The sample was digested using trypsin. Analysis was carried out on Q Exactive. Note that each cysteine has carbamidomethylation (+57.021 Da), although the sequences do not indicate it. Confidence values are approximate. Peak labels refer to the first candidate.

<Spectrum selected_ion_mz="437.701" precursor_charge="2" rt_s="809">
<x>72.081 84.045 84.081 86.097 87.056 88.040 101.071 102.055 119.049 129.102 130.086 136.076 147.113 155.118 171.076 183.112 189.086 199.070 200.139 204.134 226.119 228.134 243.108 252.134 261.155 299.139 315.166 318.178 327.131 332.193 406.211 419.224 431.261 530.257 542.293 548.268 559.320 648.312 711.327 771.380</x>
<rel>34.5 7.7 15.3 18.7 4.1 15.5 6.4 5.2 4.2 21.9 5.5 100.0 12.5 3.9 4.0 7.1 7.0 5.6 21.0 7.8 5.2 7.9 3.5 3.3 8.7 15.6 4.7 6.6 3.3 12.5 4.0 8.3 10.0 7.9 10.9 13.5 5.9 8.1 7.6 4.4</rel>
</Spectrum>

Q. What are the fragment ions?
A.
* 136.08 = imm(Y)
* 129.10 = y1-H2O
* 299.14 = a2
* 84.08 = imm(K-NH3)
* 548.27 = y5
* 147.11 = y1
* 419.22 = y4
* 530.26 = y5-H2O
* 204.13 = y2
* 84.05 = imm(E-H2O)
* 711.33 = y6
* 318.18 = y3
* 130.09 = y1-NH3
* 102.06 = imm(E)
* 87.06 = imm(N)
* 327.13 = b2

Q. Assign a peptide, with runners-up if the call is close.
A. YYETNGK (secure, 99%)

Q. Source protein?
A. SLC3A1 (MEDL_48134, A0A8S3TWK2), residues 413 to 419 (other genes whose proteins hold it: 1).